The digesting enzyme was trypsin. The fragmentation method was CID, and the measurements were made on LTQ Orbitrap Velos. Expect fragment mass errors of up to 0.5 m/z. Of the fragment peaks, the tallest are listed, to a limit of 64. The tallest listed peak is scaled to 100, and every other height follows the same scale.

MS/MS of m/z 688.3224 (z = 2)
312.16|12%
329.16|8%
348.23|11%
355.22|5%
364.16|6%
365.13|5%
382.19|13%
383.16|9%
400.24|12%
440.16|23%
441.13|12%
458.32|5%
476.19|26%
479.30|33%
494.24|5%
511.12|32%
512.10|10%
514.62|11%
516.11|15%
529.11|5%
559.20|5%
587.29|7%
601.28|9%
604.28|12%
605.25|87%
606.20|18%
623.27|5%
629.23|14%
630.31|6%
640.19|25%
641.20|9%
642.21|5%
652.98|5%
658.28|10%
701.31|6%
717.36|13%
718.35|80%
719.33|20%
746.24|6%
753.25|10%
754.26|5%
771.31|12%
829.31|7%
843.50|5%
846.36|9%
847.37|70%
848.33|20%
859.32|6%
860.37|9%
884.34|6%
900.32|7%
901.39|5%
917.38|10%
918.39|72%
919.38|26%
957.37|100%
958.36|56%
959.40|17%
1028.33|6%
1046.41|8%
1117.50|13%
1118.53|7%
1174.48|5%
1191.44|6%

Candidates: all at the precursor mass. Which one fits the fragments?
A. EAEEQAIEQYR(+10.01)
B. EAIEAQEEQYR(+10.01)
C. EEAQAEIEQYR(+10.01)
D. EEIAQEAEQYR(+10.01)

Answer: C

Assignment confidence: 99%
Assigned peaks:
* 312.16 = b3-H2O
* 348.23 = y2
* 440.16 = b4-H2O
* 476.19 = y3
* 511.12 = b5-H2O
* 512.10 = b5-H2O isotope
* 529.11 = b5
* 559.20 = y9 2+
* 587.29 = y4-H2O
* 605.25 = y4
* 606.20 = y4 isotope
* 640.19 = b6-H2O
* 658.28 = b6
* 701.31 = y5-NH3
* 718.35 = y5
* 719.33 = y5 isotope
* 753.25 = b7-H2O
* 771.31 = b7
* 829.31 = y6-H2O
* 847.37 = y6
* 848.33 = y6 isotope
* 900.32 = b8
* 918.39 = y7
* 919.38 = y7 isotope
* 1028.33 = b9
* 1046.41 = y8
* 1117.50 = y9
* 1118.53 = y9 isotope
* 1174.48 = b10-NH3
* 1191.44 = b10